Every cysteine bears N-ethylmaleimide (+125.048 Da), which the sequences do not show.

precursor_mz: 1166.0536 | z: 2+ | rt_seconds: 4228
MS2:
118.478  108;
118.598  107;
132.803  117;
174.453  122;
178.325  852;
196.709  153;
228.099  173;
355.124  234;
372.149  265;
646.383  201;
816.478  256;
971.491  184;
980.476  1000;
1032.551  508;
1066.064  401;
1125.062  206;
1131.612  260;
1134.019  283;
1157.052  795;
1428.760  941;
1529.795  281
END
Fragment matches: {"355.124": "b3-NH3", "372.149": "b3", "816.478": "y8", "980.476": "y19(2+)", "1032.551": "y10", "1131.612": "y11", "1157.052": "precursor-H2O(2+)", "1428.760": "y14", "1529.795": "y15"}
Match: QDQPDAM[Oxidation]TPAEVSEGLGLDTLK
Reliability: 90%
Mods: oxidation on M7
Calculated mass: 2330.0948 Da
Mass error: -0.9 ppm
Matched intensity: 61%
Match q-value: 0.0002
Stretches of unproven order: Q1-Q3, P4-M7, P9-E11, S13-E14, G15-K22

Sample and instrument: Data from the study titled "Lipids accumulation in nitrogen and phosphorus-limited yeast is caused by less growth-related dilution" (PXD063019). Species in the dataset: Yarrowia lipolytica and Rhodotorula toruloides. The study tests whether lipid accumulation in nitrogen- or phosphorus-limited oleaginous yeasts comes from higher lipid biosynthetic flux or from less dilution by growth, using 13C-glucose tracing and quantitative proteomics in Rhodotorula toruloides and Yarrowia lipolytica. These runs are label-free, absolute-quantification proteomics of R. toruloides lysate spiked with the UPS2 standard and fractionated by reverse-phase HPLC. Enzymatic digestion was performed using trypsin. Precursors were fragmented using HCD.